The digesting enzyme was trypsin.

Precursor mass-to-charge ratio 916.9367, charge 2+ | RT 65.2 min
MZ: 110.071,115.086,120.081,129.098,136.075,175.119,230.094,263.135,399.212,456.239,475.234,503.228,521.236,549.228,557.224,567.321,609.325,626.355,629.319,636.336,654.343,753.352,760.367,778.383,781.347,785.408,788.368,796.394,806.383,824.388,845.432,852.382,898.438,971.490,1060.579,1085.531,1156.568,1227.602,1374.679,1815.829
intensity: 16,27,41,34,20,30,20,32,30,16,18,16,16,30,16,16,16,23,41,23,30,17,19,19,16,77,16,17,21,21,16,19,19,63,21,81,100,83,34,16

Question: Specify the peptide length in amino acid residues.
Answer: 17 residues in total.

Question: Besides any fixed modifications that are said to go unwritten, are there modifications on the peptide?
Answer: No, none to report.

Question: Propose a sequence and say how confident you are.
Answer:
1) AANDSFAANWGVMVSHR, high

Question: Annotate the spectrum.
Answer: 110.071 immonium H, 115.086 a2, 120.081 immonium F, 175.119 y1, 399.212 y3, 629.319 y5, 785.408 y7, 971.490 y8, 1085.531 y9, 1156.568 y10, 1227.602 y11, 1374.679 y12

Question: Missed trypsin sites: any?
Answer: None were missed.